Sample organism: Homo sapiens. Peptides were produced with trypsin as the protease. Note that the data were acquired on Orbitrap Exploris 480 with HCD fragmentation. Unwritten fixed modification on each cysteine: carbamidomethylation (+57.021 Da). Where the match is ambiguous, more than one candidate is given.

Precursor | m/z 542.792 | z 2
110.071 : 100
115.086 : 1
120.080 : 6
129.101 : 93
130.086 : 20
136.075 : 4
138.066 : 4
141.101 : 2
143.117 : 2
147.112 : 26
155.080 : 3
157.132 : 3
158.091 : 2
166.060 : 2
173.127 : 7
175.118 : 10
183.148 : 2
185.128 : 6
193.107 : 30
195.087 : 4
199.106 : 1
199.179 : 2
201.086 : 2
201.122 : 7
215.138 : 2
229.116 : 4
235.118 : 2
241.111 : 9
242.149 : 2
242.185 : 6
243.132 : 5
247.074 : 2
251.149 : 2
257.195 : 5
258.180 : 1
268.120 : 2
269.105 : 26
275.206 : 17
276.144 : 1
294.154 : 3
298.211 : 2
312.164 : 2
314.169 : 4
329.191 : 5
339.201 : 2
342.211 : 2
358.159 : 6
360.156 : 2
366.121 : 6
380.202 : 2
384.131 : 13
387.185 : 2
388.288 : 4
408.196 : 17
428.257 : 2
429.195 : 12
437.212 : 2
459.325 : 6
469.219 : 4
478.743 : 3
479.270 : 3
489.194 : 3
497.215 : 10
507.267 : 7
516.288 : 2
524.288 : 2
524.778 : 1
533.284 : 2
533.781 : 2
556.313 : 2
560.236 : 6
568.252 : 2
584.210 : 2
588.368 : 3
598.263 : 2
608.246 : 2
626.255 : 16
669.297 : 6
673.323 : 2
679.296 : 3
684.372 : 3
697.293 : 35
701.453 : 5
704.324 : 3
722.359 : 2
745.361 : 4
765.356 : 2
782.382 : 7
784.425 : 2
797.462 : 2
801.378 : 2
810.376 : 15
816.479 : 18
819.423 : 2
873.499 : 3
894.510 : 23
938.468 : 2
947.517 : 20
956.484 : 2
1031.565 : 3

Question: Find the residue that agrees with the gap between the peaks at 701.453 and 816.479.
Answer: The residue matching the gap of 115.026 is aspartate (D), residue mass 115.027.

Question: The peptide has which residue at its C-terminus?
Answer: That is lysine (K).

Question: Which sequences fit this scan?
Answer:
  HMDIEALKK [99%]

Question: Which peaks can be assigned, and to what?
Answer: immonium H at 110.071; y1-H2O at 129.101; y1-NH3 at 130.086; y1 at 147.112; internal AL-CO at 157.132; internal AL at 185.128; internal EA at 201.086; internal DI-CO at 201.122; internal IE-CO at 215.138; internal DI at 229.116; a2 at 241.111; internal LK at 242.185; internal IE at 243.132; internal MD at 247.074; y2-H2O at 257.195; y2-NH3 at 258.180; b2 at 269.105; y2 at 275.206; internal IEA at 314.169; internal DIE at 358.159; internal MDI at 360.156; b3-H2O at 366.121; b3 at 384.131; y3 at 388.288; internal DIEA at 429.195; y4 at 459.325; a4 at 469.219; b4 at 497.215; precursor-H2O^2 at 533.781; y5 at 588.368; a5 at 598.263; b5-H2O at 608.246; b5 at 626.255; a6 at 669.297; b6 at 697.293; y6 at 701.453; a7 at 782.382; b7 at 810.376; y7 at 816.479; b8 at 938.468; y8 at 947.517

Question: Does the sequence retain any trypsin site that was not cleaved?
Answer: missed=1; after K8.